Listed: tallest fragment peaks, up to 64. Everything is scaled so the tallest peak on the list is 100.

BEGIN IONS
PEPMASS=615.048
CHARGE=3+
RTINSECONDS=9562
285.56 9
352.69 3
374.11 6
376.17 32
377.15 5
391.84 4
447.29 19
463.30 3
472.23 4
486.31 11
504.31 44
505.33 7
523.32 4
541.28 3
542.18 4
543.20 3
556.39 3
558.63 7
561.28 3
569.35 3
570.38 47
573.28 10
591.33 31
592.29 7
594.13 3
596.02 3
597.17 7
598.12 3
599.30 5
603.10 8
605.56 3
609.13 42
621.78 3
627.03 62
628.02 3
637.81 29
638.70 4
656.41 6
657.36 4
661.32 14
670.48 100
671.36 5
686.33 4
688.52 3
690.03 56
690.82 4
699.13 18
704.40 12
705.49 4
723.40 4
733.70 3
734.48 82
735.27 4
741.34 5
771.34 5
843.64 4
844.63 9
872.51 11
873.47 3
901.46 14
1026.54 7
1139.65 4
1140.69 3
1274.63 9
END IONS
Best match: (tmt)-ISIIDTPGILSGAK(tmt) (confident)
Molecular formula: C78[13C]8H149N17[15N]2O24
Cleavages seen: 8 of 13
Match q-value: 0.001
Taxon: Homo sapiens
Observed mass: 1842.122 Da
Peptide ends: one end was not made by the enzyme
Residues the ladder does not order: I1-I4, D5-T6, P7-G8
Peak annotations: y1 = 376.17; y2 = 447.29; y3 = 504.31; y4 = 591.33; y5 = 704.40; y5(2+) = 352.69; b4 = 656.41; b6 = 872.51; b8 = 1026.54; b9 = 1139.65; b9(2+) = 570.38; b10(2+) = 627.03; b11(2+) = 670.48; b12(2+) = 699.13; b13(2+) = 734.48; y4-H2O = 573.28; b9-H2O(2+) = 561.28; b11-H2O(2+) = 661.32; b12-H2O(2+) = 690.03; y8(2+) or y3-H2O = 486.31; parent-H2O(3+) = 609.13; y1 isotope = 377.15; y3 isotope = 505.33; y4 isotope = 592.29; y5 isotope = 705.49; b6 isotope = 873.47; b9 isotope = 1140.69

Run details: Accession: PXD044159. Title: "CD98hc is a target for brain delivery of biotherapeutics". Derived from Homo sapiens. The enzyme used for digestion was trypsin. Spectra from Orbitrap Fusion, fragmentation method CID. Fragment m/z values are accurate only to about 0.5.